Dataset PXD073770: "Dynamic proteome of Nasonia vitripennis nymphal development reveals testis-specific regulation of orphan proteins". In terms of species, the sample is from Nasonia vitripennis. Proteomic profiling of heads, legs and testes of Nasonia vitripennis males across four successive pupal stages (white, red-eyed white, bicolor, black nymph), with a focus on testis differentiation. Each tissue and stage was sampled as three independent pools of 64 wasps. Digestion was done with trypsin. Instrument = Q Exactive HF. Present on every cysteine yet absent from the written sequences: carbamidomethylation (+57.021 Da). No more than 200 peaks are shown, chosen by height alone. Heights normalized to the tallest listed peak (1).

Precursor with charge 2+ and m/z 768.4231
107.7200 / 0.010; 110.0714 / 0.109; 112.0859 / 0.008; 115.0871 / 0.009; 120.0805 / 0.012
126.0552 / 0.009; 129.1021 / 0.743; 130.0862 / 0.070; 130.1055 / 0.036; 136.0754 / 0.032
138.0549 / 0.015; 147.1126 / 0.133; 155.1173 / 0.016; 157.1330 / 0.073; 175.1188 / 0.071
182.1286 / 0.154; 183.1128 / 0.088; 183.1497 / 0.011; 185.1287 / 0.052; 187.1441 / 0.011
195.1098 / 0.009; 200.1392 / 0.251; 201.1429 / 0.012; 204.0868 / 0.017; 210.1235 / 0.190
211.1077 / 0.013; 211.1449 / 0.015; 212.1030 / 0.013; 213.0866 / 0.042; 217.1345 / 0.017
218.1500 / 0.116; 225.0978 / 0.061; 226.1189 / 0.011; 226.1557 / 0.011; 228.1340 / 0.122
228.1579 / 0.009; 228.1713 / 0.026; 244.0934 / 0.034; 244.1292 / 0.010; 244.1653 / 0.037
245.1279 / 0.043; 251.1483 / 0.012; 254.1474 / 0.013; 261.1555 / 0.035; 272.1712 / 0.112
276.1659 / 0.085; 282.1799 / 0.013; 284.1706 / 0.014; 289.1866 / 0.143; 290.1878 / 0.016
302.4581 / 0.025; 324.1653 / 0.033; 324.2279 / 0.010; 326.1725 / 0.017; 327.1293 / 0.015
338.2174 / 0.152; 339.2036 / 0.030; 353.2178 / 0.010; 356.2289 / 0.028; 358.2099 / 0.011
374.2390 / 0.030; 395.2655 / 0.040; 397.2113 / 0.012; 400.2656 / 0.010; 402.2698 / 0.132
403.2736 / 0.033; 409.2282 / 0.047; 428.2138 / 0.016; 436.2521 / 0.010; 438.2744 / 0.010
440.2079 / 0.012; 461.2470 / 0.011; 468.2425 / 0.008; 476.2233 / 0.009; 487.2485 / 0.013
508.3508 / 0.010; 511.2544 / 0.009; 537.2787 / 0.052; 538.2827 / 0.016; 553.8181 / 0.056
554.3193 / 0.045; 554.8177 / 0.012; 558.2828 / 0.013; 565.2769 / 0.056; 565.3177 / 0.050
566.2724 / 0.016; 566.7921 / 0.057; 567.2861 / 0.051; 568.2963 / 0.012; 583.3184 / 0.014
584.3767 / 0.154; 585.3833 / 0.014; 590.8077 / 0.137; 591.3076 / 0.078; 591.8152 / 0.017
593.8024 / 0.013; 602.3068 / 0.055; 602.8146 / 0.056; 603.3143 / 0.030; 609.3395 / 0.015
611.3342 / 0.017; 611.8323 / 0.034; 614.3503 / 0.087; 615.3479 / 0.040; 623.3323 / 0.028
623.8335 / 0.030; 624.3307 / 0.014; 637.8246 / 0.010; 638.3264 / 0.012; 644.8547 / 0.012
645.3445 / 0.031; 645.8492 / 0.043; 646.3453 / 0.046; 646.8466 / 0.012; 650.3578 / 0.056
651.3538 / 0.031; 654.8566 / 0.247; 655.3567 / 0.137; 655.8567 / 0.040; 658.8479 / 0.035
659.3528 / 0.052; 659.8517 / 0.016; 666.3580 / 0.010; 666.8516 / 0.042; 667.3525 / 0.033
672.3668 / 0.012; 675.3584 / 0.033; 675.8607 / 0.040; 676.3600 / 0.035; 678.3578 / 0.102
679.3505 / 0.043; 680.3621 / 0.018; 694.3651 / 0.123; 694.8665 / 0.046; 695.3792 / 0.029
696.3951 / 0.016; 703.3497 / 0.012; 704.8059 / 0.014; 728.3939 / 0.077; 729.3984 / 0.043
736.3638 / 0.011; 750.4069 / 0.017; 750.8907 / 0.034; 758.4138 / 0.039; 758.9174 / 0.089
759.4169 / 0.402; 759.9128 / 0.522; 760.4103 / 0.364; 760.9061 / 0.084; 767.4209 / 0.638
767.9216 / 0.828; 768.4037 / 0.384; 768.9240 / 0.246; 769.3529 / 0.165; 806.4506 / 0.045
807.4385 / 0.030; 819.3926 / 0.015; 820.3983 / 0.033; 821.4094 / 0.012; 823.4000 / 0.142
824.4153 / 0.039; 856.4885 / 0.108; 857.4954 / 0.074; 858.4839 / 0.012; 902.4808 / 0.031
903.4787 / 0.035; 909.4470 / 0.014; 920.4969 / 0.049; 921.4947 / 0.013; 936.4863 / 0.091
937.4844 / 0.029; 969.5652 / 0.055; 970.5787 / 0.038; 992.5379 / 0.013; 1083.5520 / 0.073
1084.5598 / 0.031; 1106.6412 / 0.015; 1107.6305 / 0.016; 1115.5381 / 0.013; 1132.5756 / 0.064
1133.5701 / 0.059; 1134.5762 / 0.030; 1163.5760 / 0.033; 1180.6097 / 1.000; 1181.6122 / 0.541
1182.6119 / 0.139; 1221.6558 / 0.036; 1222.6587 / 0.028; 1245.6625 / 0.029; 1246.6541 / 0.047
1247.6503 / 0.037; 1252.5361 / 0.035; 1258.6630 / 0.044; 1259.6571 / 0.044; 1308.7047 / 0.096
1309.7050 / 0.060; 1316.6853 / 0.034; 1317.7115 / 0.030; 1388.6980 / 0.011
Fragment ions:
* 110.0714 = immonium H
* 112.0859 = immonium R-NH3
* 120.0805 = immonium F
* 175.1188 = y1
* 200.1392 = a2
* 201.1429 = a2 M+1
* 210.1235 = b2-H2O
* 211.1077 = b2-NH3
* 217.1345 = internal-PF-CO
* 226.1557 = internal-KP
* 228.1340 = b2
* 228.1713 = internal-VK
* 245.1279 = internal-PF
* 272.1712 = y2
* 338.2174 = b3-H2O
* 339.2036 = b3-NH3
* 356.2289 = b3
* 358.2099 = internal-PFI
* 409.2282 = y3
* 436.2521 = b4-NH3
* 565.3177 = y5
* 583.3184 = b5-NH3
* 590.8077 = y10²⁺
* 591.3076 = y10²⁺ M+1
* 623.8335 = b11-H2O²⁺
* 624.3307 = b11-H2O²⁺ M+1
* 645.8492 = y11-H2O²⁺
* 646.3453 = y11-NH3²⁺
* 646.8466 = y11-NH3²⁺ M+1
* 654.8566 = y11²⁺
* 655.3567 = y11²⁺ M+1
* 655.8567 = y11²⁺ M+2
* 694.3651 = y6
* 695.3792 = y12-H2O²⁺
* 759.4169 = precursor-H2O²⁺
* 759.9128 = precursor-NH3²⁺
* 760.4103 = precursor-NH3²⁺ M+1
* 760.9061 = precursor-NH3²⁺ M+2
* 823.4000 = y7
* 936.4863 = y8
* 937.4844 = y8 M+1
* 1083.5520 = y9
* 1084.5598 = y9 M+1
* 1163.5760 = y10-NH3
* 1180.6097 = y10
* 1181.6122 = y10 M+1
* 1182.6119 = y10 M+2
* 1246.6541 = b11-H2O
* 1247.6503 = b11-H2O M+1
* 1308.7047 = y11
* 1309.7050 = y11 M+1
Interpretation: QVKPFIEEGVHPR (99%)
Mods: none | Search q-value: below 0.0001 | From protein: T-complex protein 1 subunit eta (A0A7M6UCQ1) | Location: 106-118 | Observed mass: 1534.832 Da | Order not fixed by the main ion series: Q1-V2, G9-V10
Probably co-isolated: ALQDHLKNPDIAAK/2 at m/z 767.42, with y1 147.1126, b2 185.1287, y2 218.1500, y3 289.1866, y4 402.2698, b4 428.2138, y6 614.3503, b6 678.3578, y7 728.3939, b7 806.4506, y8 856.4885, b8 920.4969, y9 969.5652, b10 1132.5756, y11 1221.6558, b11 1245.6625, b12 1316.6853